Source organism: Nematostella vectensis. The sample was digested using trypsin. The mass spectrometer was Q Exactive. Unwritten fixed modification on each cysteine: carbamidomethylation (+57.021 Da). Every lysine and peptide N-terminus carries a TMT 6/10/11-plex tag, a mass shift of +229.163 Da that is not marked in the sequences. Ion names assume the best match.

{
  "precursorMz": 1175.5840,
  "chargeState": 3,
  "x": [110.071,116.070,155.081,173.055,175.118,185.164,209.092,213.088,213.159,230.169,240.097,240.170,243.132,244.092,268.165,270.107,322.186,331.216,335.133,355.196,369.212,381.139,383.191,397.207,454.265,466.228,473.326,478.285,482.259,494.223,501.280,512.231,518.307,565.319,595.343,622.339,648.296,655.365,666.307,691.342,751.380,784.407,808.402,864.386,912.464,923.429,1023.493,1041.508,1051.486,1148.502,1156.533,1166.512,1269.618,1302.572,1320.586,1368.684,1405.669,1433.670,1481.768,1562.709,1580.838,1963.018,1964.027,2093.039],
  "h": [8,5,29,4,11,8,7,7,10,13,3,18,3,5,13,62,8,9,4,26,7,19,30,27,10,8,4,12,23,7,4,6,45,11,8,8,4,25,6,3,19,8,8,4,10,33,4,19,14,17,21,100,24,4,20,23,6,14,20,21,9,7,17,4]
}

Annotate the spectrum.
175.12 -> y1; 322.19 -> y2; 518.31 -> y4; 655.37 -> y5; 784.41 -> y6; 912.46 -> y7; 1041.51 -> y8; 1156.53 -> y9; 1269.62 -> y10; 1368.68 -> y11; 1481.77 -> y12; 1580.84 -> y13; 1963.02 -> y17; 331.22 -> b1; 478.29 -> b2; 565.32 -> b3; 622.34 -> b4; 751.38 -> b5; 808.40 -> b6; 923.43 -> b7; 1051.49 -> b8; 1166.51 -> b9; 1320.59 -> b11; 1433.67 -> b12; 1562.71 -> b13; 501.28 -> y4-NH3; 1023.49 -> y8-H2O; 1148.50 -> b9-H2O; 1302.57 -> b11-H2O; 1405.67 -> a12; 155.08 -> int(PG); 173.06 -> int(GD); 185.16 -> int(IV-CO); 213.09 -> int(DP); 213.16 -> int(IV); 243.13 -> int(IE); 244.09 -> int(DQ); 268.17 -> int(PGI); 270.11 -> int(DPG); 383.19 -> int(DPGI); 397.21 -> int(PGIE); 482.26 -> int(PGDIV); 595.34 -> int(PGDIVI); 110.07 -> imm(H); 230.17 -> intact tag; 1964.03 -> y17+i

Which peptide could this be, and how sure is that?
{"TFSGEGDQDPGIEPGDIVIVLDEQEHPVFR": 0.99}